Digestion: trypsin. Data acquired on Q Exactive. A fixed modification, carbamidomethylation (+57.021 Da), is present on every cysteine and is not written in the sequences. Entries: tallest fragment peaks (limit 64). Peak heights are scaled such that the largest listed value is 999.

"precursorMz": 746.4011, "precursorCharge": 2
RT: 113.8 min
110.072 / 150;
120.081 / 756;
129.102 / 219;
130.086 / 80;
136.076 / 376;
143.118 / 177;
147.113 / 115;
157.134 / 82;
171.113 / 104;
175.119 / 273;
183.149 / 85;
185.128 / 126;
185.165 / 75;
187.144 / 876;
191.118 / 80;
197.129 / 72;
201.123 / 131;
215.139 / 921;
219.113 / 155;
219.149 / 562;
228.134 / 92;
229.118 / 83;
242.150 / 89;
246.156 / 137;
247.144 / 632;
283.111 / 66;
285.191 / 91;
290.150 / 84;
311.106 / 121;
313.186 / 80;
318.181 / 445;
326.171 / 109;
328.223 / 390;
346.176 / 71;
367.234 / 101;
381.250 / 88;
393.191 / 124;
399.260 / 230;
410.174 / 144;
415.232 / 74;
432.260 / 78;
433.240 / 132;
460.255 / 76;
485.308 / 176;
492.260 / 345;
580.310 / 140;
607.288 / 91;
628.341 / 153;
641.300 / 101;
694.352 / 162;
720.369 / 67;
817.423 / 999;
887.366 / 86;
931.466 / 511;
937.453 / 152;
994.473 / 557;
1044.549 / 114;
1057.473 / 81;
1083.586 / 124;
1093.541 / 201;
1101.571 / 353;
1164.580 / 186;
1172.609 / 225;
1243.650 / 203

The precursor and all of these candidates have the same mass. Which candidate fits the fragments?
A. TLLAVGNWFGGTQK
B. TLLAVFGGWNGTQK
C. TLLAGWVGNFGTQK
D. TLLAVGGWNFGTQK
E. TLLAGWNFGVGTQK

Answer D: TLLAVGGWNFGTQK.

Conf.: 99%
Peaks accounted for:
immonium F: 120.081
y1-H2O: 129.102
y1-NH3: 130.086
y1: 147.113
a2: 187.144
b2-H2O: 197.129
b2: 215.139
int AVG: 228.134
b3: 328.223
b4-H2O: 381.250
b4: 399.260
y4-H2O: 415.232
y4: 433.240
y5: 580.310
y6: 694.352
y8: 937.453
y9: 994.473
y10: 1093.541
y11: 1164.580